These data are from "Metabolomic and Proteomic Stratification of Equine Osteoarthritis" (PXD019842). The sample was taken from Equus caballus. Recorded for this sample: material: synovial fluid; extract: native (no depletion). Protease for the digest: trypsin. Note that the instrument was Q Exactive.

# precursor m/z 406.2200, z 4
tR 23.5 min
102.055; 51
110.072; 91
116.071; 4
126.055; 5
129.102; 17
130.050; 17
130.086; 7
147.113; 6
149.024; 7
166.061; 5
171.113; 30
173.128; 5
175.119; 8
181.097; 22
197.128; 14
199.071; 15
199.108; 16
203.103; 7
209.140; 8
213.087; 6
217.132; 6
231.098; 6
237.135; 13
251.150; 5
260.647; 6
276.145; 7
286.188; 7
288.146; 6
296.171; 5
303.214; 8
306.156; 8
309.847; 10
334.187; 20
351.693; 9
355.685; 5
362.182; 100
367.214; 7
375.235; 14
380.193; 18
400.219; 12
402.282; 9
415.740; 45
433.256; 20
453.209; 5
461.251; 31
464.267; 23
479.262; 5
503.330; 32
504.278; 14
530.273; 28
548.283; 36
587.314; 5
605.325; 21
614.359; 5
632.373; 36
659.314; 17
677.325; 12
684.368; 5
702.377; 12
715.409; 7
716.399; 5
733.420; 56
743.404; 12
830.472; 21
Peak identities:
a1	102.055
immonium H	110.072
y1-H2O	129.102
y1-NH3	130.086
y1	147.113
int. PT-CO	171.113
int. PT-H2O	181.097
int. PT	199.108
int. TE-CO	203.103
int. HV-CO	209.140
int. TE-H2O	213.087
int. TE	231.098
int. HV	237.135
int. IH	251.150
y2-NH3	286.188
y2	303.214
y8^3+	309.847
b3-H2O	362.182
y6^2+	367.214
b3	380.193
y3	402.282
y7^2+	415.740
int. HVSE	453.209
b4-H2O	461.251
y8^2+	464.267
b4	479.262
y4	503.330
b5-H2O	548.283
y5-H2O	614.359
y5	632.373
b6-H2O	677.325
int. PTETVR	684.368
y6-H2O	715.409
y6-NH3	716.399
y6	733.420
y7	830.472
Sequence: EIHVSEPPTETVRK
How sure: almost certain
Lower-ranked matches: none found
Formula: C70H116N20O24
Theoretical neutral mass: 1620.8471 Da
Bonds covered: 10 of 13
Protein match: Alpha-2-macroglobulin (A2M, F6RI47)
Protein positions: 723-736
Observed mass: 1620.851 Da
Order taken from the database: E1-H3, S5-E6